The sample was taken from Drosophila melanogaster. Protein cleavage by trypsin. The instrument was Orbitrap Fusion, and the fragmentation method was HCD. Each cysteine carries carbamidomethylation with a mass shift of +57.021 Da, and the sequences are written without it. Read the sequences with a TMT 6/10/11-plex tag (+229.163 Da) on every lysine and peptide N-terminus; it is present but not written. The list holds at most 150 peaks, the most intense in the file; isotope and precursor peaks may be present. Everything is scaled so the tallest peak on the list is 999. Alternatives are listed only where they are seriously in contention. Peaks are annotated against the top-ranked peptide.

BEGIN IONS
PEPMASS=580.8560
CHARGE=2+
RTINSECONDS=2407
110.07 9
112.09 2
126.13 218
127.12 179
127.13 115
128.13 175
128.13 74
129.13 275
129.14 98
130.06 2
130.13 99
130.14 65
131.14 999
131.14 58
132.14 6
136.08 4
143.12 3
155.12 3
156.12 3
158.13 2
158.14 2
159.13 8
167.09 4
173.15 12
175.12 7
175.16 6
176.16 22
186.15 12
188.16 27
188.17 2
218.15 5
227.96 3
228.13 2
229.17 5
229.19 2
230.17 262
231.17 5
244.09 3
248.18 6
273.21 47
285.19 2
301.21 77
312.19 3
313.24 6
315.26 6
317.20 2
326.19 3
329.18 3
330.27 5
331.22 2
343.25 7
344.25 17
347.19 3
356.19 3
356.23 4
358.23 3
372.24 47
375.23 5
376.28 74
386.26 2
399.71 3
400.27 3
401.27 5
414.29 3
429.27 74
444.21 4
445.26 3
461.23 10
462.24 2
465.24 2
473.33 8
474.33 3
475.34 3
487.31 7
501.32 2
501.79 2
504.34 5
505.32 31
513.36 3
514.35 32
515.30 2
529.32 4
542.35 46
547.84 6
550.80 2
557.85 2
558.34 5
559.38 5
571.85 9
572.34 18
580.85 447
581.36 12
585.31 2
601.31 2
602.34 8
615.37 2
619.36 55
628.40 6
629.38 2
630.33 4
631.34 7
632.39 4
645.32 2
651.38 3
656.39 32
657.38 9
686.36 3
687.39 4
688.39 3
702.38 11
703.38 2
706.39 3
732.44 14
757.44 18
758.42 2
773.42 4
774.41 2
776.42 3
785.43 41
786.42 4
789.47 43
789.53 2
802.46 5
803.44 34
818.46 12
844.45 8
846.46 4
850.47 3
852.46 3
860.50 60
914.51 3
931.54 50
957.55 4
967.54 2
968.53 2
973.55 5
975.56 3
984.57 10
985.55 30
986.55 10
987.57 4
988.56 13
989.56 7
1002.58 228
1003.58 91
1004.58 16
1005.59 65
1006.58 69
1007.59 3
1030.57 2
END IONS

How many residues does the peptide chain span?
Peptide length = 7 residues.

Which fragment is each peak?
376.28 [y1], 505.32 [y2], 619.36 [y3], 732.44 [y4], 789.47 [y5], 860.50 [y6], 301.21 [b1], 372.24 [b2], 429.27 [b3], 542.35 [b4], 656.39 [b5], 785.43 [b6], 487.31 [y2-H2O], 602.34 [y3-NH3], 273.21 [a1], 344.25 [a2], 401.27 [a3], 514.35 [a4], 628.40 [a5], 757.44 [a6], 571.85 [precursor-H2O^2], 572.34 [precursor-NH3^2], 580.85 [precursor^2], 356.19 [int. AGIN], 230.17 [tag ion], 126.13 [reporter ion], 127.12 [reporter ion], 127.13 [reporter ion], 128.13 [reporter ion], 128.13 [reporter ion], 129.13 [reporter ion], 129.14 [reporter ion], 130.13 [reporter ion], 130.14 [reporter ion], 131.14 [reporter ion], 131.14 [reporter ion], 132.14 [reporter ion 13C], 231.17 [tag ion 13C], 581.36 [precursor^2 13C]

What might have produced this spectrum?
{"AAGINEK": 0.99}

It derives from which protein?
RH52661p (Bbd, Q8IGD1), residues 155 to 161 (other genes whose proteins hold it: 2).